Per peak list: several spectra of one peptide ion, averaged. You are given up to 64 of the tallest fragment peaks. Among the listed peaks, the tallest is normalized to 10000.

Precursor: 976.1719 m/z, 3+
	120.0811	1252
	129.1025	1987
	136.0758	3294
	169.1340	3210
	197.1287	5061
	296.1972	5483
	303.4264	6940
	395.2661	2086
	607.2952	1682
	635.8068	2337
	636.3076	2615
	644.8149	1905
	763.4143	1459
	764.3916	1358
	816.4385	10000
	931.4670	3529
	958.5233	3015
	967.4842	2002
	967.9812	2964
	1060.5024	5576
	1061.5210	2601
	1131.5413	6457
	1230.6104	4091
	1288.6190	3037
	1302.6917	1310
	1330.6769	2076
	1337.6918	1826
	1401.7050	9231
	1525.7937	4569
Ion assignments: 816.4385 = y7; 931.4670 = y8; 1060.5024 = y9; 1131.5413 = y10; 1230.6104 = y11; 1525.7937 = y14; 763.4143 = y14²⁺; 1288.6190 = b11; 644.8149 = b11²⁺; 1401.7050 = b12; 607.2952 = b10-H2O²⁺; 635.8068 = b11-H2O²⁺; 636.3076 = b11-NH3²⁺; 1337.6918 = b12-CH4SO; 169.1340 = internal PV-CO; 197.1287 = internal PV; 296.1972 = internal PVV; 395.2661 = internal PVVV; 1061.5210 = y9 iso1
Putative peptide: NLDRLLM[+15.9949]EETGIPVVVAEDPLTC[+57.0215]VAR [fairly high]
Mods: oxidation on M7 and carbamidomethylation on C23; Elemental formula: C125H212N34O42S2; Calculated monoisotopic mass: 2925.4940 Da; Explained intensity: 75%; Protein's organism: Escherichia coli; Stretches of unproven order: N1-G11, P13-V15, P20-R26

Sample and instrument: The sample comes from Escherichia coli. Fragmentation: HCD.